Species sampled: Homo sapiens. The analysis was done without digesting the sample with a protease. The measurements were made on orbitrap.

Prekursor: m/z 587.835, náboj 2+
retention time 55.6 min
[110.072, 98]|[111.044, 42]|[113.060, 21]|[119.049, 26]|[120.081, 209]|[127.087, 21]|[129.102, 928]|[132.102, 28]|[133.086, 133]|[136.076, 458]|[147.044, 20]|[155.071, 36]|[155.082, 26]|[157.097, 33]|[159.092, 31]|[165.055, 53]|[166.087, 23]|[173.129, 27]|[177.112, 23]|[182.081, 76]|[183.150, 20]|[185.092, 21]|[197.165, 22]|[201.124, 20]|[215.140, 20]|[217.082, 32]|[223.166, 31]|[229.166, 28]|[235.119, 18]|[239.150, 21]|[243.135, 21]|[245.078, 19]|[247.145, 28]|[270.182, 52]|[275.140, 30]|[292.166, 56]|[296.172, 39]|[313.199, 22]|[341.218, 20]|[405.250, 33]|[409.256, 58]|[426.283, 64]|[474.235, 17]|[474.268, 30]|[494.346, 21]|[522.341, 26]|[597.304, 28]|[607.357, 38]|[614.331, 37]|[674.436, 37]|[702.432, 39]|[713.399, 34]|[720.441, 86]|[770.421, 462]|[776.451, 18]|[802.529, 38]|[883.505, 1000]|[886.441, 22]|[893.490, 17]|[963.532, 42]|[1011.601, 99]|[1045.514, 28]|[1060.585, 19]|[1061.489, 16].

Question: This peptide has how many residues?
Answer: 9 residues.

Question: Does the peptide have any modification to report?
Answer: No.

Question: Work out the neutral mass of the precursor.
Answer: It comes to 1173.655 Da, via (m/z − 1.00728) × 2.

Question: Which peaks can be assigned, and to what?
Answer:
y1 +Y 182.081
y4 +RLY 614.331
y5 +V 713.399
y6 +G 770.421
y7 +L 883.505
y8 +K 1011.601
b2 +YK 292.166
b3 +L 405.250
y4-NH3 597.304
b2-NH3 275.140
internal-GV-CO 129.102
internal-GV 157.097
internal-LGV 270.182
internal-GVR 313.199
internal-LGVR 426.283
imm Y 136.076

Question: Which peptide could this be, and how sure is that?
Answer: YKLGVRLYY (98%)

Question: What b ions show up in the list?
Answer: b2 and b3.

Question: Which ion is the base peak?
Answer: The ion at m/z 883.505 is y7, corresponding to the last 7 residues (LGVRLYY), charge 1+.

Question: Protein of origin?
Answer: Retinoblastoma-associated protein (RB1, P06400), residues 446 to 454.